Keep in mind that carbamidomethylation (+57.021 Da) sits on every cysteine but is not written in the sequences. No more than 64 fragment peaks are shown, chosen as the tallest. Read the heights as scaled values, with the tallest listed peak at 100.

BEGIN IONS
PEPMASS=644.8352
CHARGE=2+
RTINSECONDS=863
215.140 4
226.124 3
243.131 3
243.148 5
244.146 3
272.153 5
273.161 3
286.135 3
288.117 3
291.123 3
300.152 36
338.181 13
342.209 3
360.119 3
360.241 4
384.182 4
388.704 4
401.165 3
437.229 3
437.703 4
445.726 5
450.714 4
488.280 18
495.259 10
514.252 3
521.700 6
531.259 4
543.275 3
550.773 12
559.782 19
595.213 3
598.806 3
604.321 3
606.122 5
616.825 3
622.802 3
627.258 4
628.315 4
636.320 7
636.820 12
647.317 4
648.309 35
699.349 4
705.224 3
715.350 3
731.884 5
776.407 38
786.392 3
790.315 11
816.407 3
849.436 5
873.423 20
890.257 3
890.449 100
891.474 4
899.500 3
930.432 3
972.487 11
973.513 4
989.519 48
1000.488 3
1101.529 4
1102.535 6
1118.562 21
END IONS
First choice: GLEVNKCEIAR (99%)
PTMs: only the fixed ones
Molecular formula: C53H93N17O18S
Monoisotopic mass: 1287.6605 Da
Matched intensity: 69%
Bonds covered: 7 of 10
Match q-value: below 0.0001
Protein match: Coronin-1A (Coro1a, O89053)
Protein positions: 326-336
Protein's organism: Mus musculus
Neutral mass: 1287.656 Da
Residues the ladder does not order: G1-L2, I9-R11
Peak labels:
y4	488.28
y5	648.31
y6	776.41
y6++	388.70
y7	890.45
y7++	445.73
y8	989.52
y8++	495.26
y9	1118.56
y9++	559.78
b3	300.15
b8	930.43
y3-NH3	342.21
y7-NH3	873.42
y8-NH3	972.49
y9-NH3	1101.53
y9-H2O++	550.77
precursor-NH3++	636.32
internal LE-CO	215.14
internal LE	243.13
internal KCEI	531.26

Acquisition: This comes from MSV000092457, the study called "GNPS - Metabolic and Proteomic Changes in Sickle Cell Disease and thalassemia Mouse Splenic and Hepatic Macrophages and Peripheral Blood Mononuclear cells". The sample was taken from Mus musculus. Sample conditions: material: spleen macrophages; health: beta-thalassemia; genotype: Hbbth3/+ (heterozygous beta1/beta2 globin deletion). The peptides come from proteins digested with trypsin. Spectra were acquired on timsTOF Pro 2.